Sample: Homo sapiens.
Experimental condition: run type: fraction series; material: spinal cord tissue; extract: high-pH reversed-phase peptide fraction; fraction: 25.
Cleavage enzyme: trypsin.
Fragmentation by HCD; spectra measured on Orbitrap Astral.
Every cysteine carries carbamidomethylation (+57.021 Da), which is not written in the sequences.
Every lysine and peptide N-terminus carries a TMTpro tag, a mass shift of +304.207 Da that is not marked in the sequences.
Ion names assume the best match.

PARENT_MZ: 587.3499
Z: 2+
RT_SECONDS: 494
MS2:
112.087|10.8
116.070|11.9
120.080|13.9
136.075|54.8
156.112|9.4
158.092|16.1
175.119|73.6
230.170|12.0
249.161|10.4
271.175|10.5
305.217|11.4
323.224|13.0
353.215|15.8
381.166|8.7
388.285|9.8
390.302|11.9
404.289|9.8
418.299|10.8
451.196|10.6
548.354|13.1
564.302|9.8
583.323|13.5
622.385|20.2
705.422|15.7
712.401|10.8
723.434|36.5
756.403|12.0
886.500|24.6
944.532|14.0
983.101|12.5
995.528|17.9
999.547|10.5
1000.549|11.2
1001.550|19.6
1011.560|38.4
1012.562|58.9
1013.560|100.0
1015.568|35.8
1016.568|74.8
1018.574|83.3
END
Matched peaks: 112.087 -> immonium R-NH3, 120.080 -> immonium F, 136.075 -> immonium Y, 158.092 -> y1-NH3, 175.119 -> y1, 271.175 -> y2-NH3, 390.302 -> a1, 418.299 -> b1, 622.385 -> b3, 705.422 -> b4-H2O, 723.434 -> b4, 756.403 -> y6, 886.500 -> b5
Possible peptides: {"LGFTYLR": "95%"}
Modifications: only the fixed ones
Share of listed intensity explained: 33%
Backbone bonds with an ion: 5 of 6
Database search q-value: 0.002
From protein: Phospholipid-transporting ATPase IH (ATP11A, P98196)
Protein positions: 521-527
Organism: Homo sapiens
Residues the ladder does not order: G2-F3